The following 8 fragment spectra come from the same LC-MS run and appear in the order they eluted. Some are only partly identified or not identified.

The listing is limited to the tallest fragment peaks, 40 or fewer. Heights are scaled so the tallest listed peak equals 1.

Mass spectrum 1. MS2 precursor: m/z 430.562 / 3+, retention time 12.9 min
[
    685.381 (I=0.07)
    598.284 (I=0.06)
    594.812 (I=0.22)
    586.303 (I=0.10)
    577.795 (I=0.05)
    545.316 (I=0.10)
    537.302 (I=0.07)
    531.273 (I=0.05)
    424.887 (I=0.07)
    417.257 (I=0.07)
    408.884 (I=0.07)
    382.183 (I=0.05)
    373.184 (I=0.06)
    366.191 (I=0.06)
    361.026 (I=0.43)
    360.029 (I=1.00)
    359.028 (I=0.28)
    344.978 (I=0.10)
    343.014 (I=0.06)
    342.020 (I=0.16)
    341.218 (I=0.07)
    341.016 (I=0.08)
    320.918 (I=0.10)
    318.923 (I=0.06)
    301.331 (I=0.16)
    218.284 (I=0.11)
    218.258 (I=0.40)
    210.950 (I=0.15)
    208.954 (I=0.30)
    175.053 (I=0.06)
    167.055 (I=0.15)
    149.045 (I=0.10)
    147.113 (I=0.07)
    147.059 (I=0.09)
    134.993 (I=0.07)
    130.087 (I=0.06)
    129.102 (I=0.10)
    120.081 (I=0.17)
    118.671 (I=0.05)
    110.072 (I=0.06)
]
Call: TDRPQFQNRK
Conf.: 99%
Bonds covered: 6 of 9; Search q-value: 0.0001; Precursor neutral mass: 1288.664 Da
Annotated peaks:
[
    685.381 (I=0.07) n/a
    598.284 (I=0.06) n/a
    594.812 (I=0.22) y9^2
    586.303 (I=0.10) y9-17^2
    577.795 (I=0.05) n/a
    545.316 (I=0.10) y4
    537.302 (I=0.07) y8^2
    531.273 (I=0.05) n/a
    424.887 (I=0.07) precursor-17^3
    417.257 (I=0.07) y3
    408.884 (I=0.07) n/a
    382.183 (I=0.05) n/a
    373.184 (I=0.06) b3
    366.191 (I=0.06) n/a
    361.026 (I=0.43) n/a
    360.029 (I=1.00) n/a
    359.028 (I=0.28) n/a
    344.978 (I=0.10) n/a
    343.014 (I=0.06) n/a
    342.020 (I=0.16) n/a
    341.218 (I=0.07) n/a
    341.016 (I=0.08) n/a
    320.918 (I=0.10) n/a
    318.923 (I=0.06) n/a
    301.331 (I=0.16) n/a
    218.284 (I=0.11) n/a
    218.258 (I=0.40) n/a
    210.950 (I=0.15) n/a
    208.954 (I=0.30) n/a
    175.053 (I=0.06) n/a
    167.055 (I=0.15) n/a
    149.045 (I=0.10) n/a
    147.113 (I=0.07) y1
    147.059 (I=0.09) n/a
    134.993 (I=0.07) n/a
    130.087 (I=0.06) y1-17
    129.102 (I=0.10) y1-18
    120.081 (I=0.17) imm(F)
    118.671 (I=0.05) n/a
    110.072 (I=0.06) n/a
]

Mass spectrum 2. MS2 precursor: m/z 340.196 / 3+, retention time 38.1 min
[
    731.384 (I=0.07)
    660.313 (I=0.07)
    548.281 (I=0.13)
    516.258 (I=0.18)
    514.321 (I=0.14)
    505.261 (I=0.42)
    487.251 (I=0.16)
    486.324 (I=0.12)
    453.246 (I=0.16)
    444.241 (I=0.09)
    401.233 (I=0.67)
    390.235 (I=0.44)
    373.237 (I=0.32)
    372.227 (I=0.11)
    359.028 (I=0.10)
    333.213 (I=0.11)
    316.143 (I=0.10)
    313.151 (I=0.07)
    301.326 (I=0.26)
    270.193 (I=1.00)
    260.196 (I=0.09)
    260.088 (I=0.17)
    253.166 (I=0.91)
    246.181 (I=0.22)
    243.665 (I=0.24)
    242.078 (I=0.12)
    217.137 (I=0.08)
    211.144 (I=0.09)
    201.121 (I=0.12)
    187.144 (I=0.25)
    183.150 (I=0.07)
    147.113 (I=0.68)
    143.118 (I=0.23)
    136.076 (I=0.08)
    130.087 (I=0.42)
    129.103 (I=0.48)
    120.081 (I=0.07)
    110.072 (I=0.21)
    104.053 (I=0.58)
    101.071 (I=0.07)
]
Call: IRMLDGSVK
Conf.: 99%
Bonds covered: 8 of 8; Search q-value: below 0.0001; Precursor neutral mass: 1017.566 Da
Annotated peaks:
[
    731.384 (I=0.07) n/a
    660.313 (I=0.07) n/a
    548.281 (I=0.13) n/a
    516.258 (I=0.18) internal RMLD
    514.321 (I=0.14) b4
    505.261 (I=0.42) y5
    487.251 (I=0.16) y5-18
    486.324 (I=0.12) a4
    453.246 (I=0.16) y8^2
    444.241 (I=0.09) y8-18^2
    401.233 (I=0.67) b3
    390.235 (I=0.44) y4
    373.237 (I=0.32) a3
    372.227 (I=0.11) y4-18
    359.028 (I=0.10) n/a
    333.213 (I=0.11) y3
    316.143 (I=0.10) n/a
    313.151 (I=0.07) n/a
    301.326 (I=0.26) n/a
    270.193 (I=1.00) b2
    260.196 (I=0.09) n/a
    260.088 (I=0.17) internal DGS
    253.166 (I=0.91) b2-17
    246.181 (I=0.22) y2
    243.665 (I=0.24) n/a
    242.078 (I=0.12) internal DGS-18
    217.137 (I=0.08) n/a
    211.144 (I=0.09) n/a
    201.121 (I=0.12) b3^2
    187.144 (I=0.25) n/a
    183.150 (I=0.07) n/a
    147.113 (I=0.68) y1
    143.118 (I=0.23) n/a
    136.076 (I=0.08) n/a
    130.087 (I=0.42) y1-17
    129.103 (I=0.48) y1-18
    120.081 (I=0.07) n/a
    110.072 (I=0.21) n/a
    104.053 (I=0.58) imm(M)
    101.071 (I=0.07) n/a
]

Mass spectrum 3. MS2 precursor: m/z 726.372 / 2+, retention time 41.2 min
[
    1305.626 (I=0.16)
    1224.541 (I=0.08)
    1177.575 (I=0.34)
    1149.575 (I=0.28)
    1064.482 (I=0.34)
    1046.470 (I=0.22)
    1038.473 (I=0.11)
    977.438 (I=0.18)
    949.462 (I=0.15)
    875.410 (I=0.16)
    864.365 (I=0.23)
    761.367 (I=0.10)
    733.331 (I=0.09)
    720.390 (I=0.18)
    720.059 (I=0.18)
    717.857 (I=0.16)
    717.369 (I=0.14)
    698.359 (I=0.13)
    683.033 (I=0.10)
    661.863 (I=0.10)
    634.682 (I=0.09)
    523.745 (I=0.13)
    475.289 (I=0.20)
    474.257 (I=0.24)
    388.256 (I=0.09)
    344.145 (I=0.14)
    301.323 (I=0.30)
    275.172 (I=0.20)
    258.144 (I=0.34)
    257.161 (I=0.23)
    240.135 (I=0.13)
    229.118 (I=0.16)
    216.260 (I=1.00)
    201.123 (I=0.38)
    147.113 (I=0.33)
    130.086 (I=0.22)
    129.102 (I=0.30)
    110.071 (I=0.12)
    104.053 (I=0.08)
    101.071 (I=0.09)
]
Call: MSRTEQMISIQK
Conf.: 99%
Bonds covered: 6 of 11; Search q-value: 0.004; Precursor neutral mass: 1450.729 Da
Annotated peaks:
[
    1305.626 (I=0.16) b11
    1224.541 (I=0.08) n/a
    1177.575 (I=0.34) b10
    1149.575 (I=0.28) a10
    1064.482 (I=0.34) b9
    1046.470 (I=0.22) b9-18
    1038.473 (I=0.11) n/a
    977.438 (I=0.18) b8
    949.462 (I=0.15) a8
    875.410 (I=0.16) n/a
    864.365 (I=0.23) b7
    761.367 (I=0.10) n/a
    733.331 (I=0.09) b6
    720.390 (I=0.18) n/a
    720.059 (I=0.18) n/a
    717.857 (I=0.16) precursor-17^2
    717.369 (I=0.14) precursor-18^2
    698.359 (I=0.13) n/a
    683.033 (I=0.10) n/a
    661.863 (I=0.10) n/a
    634.682 (I=0.09) n/a
    523.745 (I=0.13) b9-18^2
    475.289 (I=0.20) y4
    474.257 (I=0.24) n/a
    388.256 (I=0.09) y3
    344.145 (I=0.14) n/a
    301.323 (I=0.30) n/a
    275.172 (I=0.20) y2
    258.144 (I=0.34) y2-17
    257.161 (I=0.23) y2-18
    240.135 (I=0.13) n/a
    229.118 (I=0.16) n/a
    216.260 (I=1.00) n/a
    201.123 (I=0.38) internal IS
    147.113 (I=0.33) y1
    130.086 (I=0.22) y1-17
    129.102 (I=0.30) y1-18
    110.071 (I=0.12) n/a
    104.053 (I=0.08) imm(M)
    101.071 (I=0.09) imm(Q)
]

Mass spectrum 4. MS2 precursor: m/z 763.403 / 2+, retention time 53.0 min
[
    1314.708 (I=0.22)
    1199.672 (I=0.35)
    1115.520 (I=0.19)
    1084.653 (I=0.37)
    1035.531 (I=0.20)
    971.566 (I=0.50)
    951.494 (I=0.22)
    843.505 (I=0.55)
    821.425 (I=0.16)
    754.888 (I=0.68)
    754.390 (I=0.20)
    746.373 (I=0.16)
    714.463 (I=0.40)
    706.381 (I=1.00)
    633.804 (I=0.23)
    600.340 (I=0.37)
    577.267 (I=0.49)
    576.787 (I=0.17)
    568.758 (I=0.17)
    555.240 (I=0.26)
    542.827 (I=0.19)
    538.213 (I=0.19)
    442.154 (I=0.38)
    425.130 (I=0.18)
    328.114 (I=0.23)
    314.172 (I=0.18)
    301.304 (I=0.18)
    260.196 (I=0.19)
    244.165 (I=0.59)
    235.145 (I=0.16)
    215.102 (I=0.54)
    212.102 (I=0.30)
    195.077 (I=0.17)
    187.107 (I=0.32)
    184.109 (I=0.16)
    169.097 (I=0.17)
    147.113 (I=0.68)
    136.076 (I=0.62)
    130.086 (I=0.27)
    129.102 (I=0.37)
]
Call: NPDDLQEANRLIK
Conf.: 99%
Bonds covered: 10 of 12; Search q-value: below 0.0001; Precursor neutral mass: 1524.791 Da
Annotated peaks:
[
    1314.708 (I=0.22) y11
    1199.672 (I=0.35) y10
    1115.520 (I=0.19) n/a
    1084.653 (I=0.37) y9
    1035.531 (I=0.20) n/a
    971.566 (I=0.50) y8
    951.494 (I=0.22) n/a
    843.505 (I=0.55) y7
    821.425 (I=0.16) n/a
    754.888 (I=0.68) precursor-17^2
    754.390 (I=0.20) precursor-18^2
    746.373 (I=0.16) n/a
    714.463 (I=0.40) y6
    706.381 (I=1.00) y12^2
    633.804 (I=0.23) b11^2
    600.340 (I=0.37) y10^2
    577.267 (I=0.49) b10^2
    576.787 (I=0.17) n/a
    568.758 (I=0.17) b10-17^2
    555.240 (I=0.26) b5
    542.827 (I=0.19) y9^2
    538.213 (I=0.19) b5-17
    442.154 (I=0.38) b4
    425.130 (I=0.18) b4-17
    328.114 (I=0.23) internal PDD
    314.172 (I=0.18) n/a
    301.304 (I=0.18) n/a
    260.196 (I=0.19) y2
    244.165 (I=0.59) n/a
    235.145 (I=0.16) n/a
    215.102 (I=0.54) n/a
    212.102 (I=0.30) b2
    195.077 (I=0.17) b2-17
    187.107 (I=0.32) n/a
    184.109 (I=0.16) a2
    169.097 (I=0.17) n/a
    147.113 (I=0.68) y1
    136.076 (I=0.62) n/a
    130.086 (I=0.27) y1-17
    129.102 (I=0.37) y1-18
]

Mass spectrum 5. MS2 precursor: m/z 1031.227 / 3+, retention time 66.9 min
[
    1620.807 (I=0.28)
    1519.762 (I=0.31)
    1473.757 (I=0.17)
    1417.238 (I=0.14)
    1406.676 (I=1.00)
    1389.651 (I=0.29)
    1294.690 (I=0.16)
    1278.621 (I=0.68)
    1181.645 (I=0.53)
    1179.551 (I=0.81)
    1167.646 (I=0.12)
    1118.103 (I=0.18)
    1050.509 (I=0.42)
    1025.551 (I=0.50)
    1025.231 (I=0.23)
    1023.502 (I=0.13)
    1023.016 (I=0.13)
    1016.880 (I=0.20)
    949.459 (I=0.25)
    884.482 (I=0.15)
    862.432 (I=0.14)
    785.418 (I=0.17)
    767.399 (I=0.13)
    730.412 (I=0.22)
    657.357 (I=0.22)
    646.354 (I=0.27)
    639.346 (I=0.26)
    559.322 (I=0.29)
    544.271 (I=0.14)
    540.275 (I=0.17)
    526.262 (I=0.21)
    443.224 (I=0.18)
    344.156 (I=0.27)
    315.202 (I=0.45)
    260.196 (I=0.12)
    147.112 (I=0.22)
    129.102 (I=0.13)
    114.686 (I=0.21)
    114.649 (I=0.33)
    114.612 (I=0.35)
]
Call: MNQLLSRTPALSPQRPLTTQQPQSGTLK
Conf.: 60%
Also possible: anything else (confidence 40%)
Precursor neutral mass: 3090.659 Da
Annotated peaks:
[
    1620.807 (I=0.28) n/a
    1519.762 (I=0.31) n/a
    1473.757 (I=0.17) n/a
    1417.238 (I=0.14) n/a
    1406.676 (I=1.00) n/a
    1389.651 (I=0.29) n/a
    1294.690 (I=0.16) b12-18
    1278.621 (I=0.68) n/a
    1181.645 (I=0.53) b21^2
    1179.551 (I=0.81) n/a
    1167.646 (I=0.12) n/a
    1118.103 (I=0.18) n/a
    1050.509 (I=0.42) n/a
    1025.551 (I=0.50) precursor-17^3
    1025.231 (I=0.23) precursor-18^3
    1023.502 (I=0.13) n/a
    1023.016 (I=0.13) n/a
    1016.880 (I=0.20) n/a
    949.459 (I=0.25) n/a
    884.482 (I=0.15) n/a
    862.432 (I=0.14) n/a
    785.418 (I=0.17) n/a
    767.399 (I=0.13) n/a
    730.412 (I=0.22) y7
    657.357 (I=0.22) n/a
    646.354 (I=0.27) n/a
    639.346 (I=0.26) n/a
    559.322 (I=0.29) n/a
    544.271 (I=0.14) n/a
    540.275 (I=0.17) n/a
    526.262 (I=0.21) n/a
    443.224 (I=0.18) n/a
    344.156 (I=0.27) n/a
    315.202 (I=0.45) n/a
    260.196 (I=0.12) y2
    147.112 (I=0.22) y1
    129.102 (I=0.13) y1-18
    114.686 (I=0.21) n/a
    114.649 (I=0.33) n/a
    114.612 (I=0.35) n/a
]
Further peaks fit a co-eluting peptide: VTGGQTIQVETSSESPFPAK, 2+, precursor 1032.02. Ions: 315.202: y3 | 443.224: b5 | 544.271: b6 | 559.322: y5 | 646.354: y6 | 657.357: b7 | 785.418: b8 | 862.432: y8 | 884.482: b9 | 949.459: y9 | 1050.509: y10 | 1179.551: y11 | 1278.621: y12 | 1406.676: y13 | 1519.762: y14 | 1620.807: y15

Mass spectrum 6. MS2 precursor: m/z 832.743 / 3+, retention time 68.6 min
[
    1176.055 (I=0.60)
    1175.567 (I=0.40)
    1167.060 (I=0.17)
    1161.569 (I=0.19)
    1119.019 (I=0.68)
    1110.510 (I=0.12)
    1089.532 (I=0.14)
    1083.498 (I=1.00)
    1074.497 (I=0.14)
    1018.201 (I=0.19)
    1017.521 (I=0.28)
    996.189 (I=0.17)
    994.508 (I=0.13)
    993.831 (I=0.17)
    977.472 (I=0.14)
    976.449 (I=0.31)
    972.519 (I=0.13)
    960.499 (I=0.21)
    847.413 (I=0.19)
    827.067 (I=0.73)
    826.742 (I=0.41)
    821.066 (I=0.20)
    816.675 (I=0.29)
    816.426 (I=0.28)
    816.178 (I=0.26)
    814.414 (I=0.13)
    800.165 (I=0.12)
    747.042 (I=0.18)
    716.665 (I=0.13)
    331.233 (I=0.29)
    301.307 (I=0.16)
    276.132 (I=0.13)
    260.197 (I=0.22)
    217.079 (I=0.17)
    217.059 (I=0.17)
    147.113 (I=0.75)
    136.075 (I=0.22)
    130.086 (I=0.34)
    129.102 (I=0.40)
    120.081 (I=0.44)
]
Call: QESNEYRRQVQSLTCEVDALK
Conf.: 60%
Also possible: anything else (confidence 40%)
Precursor neutral mass: 2495.207 Da
Annotated peaks:
[
    1176.055 (I=0.60) n/a
    1175.567 (I=0.40) b20^2
    1167.060 (I=0.17) n/a
    1161.569 (I=0.19) n/a
    1119.019 (I=0.68) b19^2
    1110.510 (I=0.12) b19-17^2
    1089.532 (I=0.14) n/a
    1083.498 (I=1.00) b18^2
    1074.497 (I=0.14) b18-18^2
    1018.201 (I=0.19) n/a
    1017.521 (I=0.28) n/a
    996.189 (I=0.17) n/a
    994.508 (I=0.13) n/a
    993.831 (I=0.17) n/a
    977.472 (I=0.14) n/a
    976.449 (I=0.31) b16^2
    972.519 (I=0.13) n/a
    960.499 (I=0.21) n/a
    847.413 (I=0.19) n/a
    827.067 (I=0.73) precursor-17^3
    826.742 (I=0.41) precursor-18^3
    821.066 (I=0.20) n/a
    816.675 (I=0.29) n/a
    816.426 (I=0.28) n/a
    816.178 (I=0.26) n/a
    814.414 (I=0.13) n/a
    800.165 (I=0.12) n/a
    747.042 (I=0.18) y19^3
    716.665 (I=0.13) n/a
    331.233 (I=0.29) y3
    301.307 (I=0.16) n/a
    276.132 (I=0.13) n/a
    260.197 (I=0.22) y2
    217.079 (I=0.17) n/a
    217.059 (I=0.17) n/a
    147.113 (I=0.75) y1
    136.075 (I=0.22) imm(Y)
    130.086 (I=0.34) y1-17
    129.102 (I=0.40) y1-18
    120.081 (I=0.44) n/a
]

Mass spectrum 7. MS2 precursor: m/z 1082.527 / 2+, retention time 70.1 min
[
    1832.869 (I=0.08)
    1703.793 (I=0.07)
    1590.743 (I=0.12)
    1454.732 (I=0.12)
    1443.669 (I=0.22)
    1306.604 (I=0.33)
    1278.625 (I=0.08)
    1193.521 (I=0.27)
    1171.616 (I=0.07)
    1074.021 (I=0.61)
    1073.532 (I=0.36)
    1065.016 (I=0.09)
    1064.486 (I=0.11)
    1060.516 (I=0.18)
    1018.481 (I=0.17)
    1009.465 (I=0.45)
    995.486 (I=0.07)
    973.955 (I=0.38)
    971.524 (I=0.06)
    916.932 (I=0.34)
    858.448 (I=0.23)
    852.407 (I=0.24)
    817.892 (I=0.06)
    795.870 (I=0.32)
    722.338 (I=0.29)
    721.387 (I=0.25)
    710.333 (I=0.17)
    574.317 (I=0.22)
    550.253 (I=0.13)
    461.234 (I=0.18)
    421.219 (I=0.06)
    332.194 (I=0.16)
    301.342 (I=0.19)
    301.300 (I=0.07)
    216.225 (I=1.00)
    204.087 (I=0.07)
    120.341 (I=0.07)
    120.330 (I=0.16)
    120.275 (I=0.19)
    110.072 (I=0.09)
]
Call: TYRGMTPGEAEIHFLENAK
Conf.: 99%
Bonds covered: 12 of 18; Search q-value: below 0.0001; Precursor neutral mass: 2163.039 Da
Annotated peaks:
[
    1832.869 (I=0.08) b16
    1703.793 (I=0.07) b15
    1590.743 (I=0.12) b14
    1454.732 (I=0.12) y13
    1443.669 (I=0.22) b13
    1306.604 (I=0.33) b12
    1278.625 (I=0.08) n/a
    1193.521 (I=0.27) b11
    1171.616 (I=0.07) y10
    1074.021 (I=0.61) precursor-17^2
    1073.532 (I=0.36) precursor-18^2
    1065.016 (I=0.09) n/a
    1064.486 (I=0.11) b10
    1060.516 (I=0.18) n/a
    1018.481 (I=0.17) n/a
    1009.465 (I=0.45) b18^2
    995.486 (I=0.07) n/a
    973.955 (I=0.38) b17^2
    971.524 (I=0.06) y8
    916.932 (I=0.34) b16^2
    858.448 (I=0.23) y7
    852.407 (I=0.24) b15^2
    817.892 (I=0.06) n/a
    795.870 (I=0.32) b14^2
    722.338 (I=0.29) b13^2
    721.387 (I=0.25) y6
    710.333 (I=0.17) b6
    574.317 (I=0.22) y5
    550.253 (I=0.13) n/a
    461.234 (I=0.18) y4
    421.219 (I=0.06) b3
    332.194 (I=0.16) y3
    301.342 (I=0.19) n/a
    301.300 (I=0.07) n/a
    216.225 (I=1.00) n/a
    204.087 (I=0.07) n/a
    120.341 (I=0.07) n/a
    120.330 (I=0.16) n/a
    120.275 (I=0.19) n/a
    110.072 (I=0.09) imm(H)
]

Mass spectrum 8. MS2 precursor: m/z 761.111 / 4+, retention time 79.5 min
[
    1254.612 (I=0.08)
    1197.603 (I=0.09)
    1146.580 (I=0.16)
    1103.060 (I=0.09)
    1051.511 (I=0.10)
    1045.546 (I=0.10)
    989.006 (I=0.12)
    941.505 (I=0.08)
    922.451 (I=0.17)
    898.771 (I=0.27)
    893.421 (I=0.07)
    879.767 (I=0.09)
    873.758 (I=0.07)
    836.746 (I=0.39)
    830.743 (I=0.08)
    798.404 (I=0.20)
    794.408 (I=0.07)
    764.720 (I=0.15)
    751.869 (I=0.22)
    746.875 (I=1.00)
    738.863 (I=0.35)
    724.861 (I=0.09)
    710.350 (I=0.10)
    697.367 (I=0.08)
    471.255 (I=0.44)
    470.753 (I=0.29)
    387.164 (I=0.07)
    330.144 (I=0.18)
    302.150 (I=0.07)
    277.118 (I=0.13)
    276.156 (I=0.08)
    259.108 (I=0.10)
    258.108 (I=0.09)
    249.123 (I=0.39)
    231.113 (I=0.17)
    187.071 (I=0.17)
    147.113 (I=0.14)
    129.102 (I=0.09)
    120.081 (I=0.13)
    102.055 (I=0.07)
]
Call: EFAGEDTSDLFLEERETALRQAQEEK
Conf.: 90%
Bonds covered: 11 of 25; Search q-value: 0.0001; Precursor neutral mass: 3040.415 Da
Annotated peaks:
[
    1254.612 (I=0.08) y21^2
    1197.603 (I=0.09) n/a
    1146.580 (I=0.16) y19^2
    1103.060 (I=0.09) y18^2
    1051.511 (I=0.10) n/a
    1045.546 (I=0.10) y17^2
    989.006 (I=0.12) y16^2
    941.505 (I=0.08) n/a
    922.451 (I=0.17) y24^3
    898.771 (I=0.27) y23^3
    893.421 (I=0.07) n/a
    879.767 (I=0.09) n/a
    873.758 (I=0.07) n/a
    836.746 (I=0.39) y21^3
    830.743 (I=0.08) n/a
    798.404 (I=0.20) y20^3
    794.408 (I=0.07) y13^2
    764.720 (I=0.15) y19^3
    751.869 (I=0.22) n/a
    746.875 (I=1.00) n/a
    738.863 (I=0.35) n/a
    724.861 (I=0.09) n/a
    710.350 (I=0.10) n/a
    697.367 (I=0.08) y17^3
    471.255 (I=0.44) n/a
    470.753 (I=0.29) n/a
    387.164 (I=0.07) b4-18
    330.144 (I=0.18) b3-18
    302.150 (I=0.07) n/a
    277.118 (I=0.13) b2
    276.156 (I=0.08) y2
    259.108 (I=0.10) b2-18
    258.108 (I=0.09) internal QE
    249.123 (I=0.39) a2
    231.113 (I=0.17) n/a
    187.071 (I=0.17) internal GE
    147.113 (I=0.14) y1
    129.102 (I=0.09) y1-18
    120.081 (I=0.13) imm(F)
    102.055 (I=0.07) a1
]

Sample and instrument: Sample species: Mus musculus. Conditions of this sample: strain: C57BL/10J; extract: SDS lysate, MED FASP LysC and trypsin digest. The enzyme used for digestion was trypsin. Spectra were recorded on Q Exactive HF using HCD fragmentation.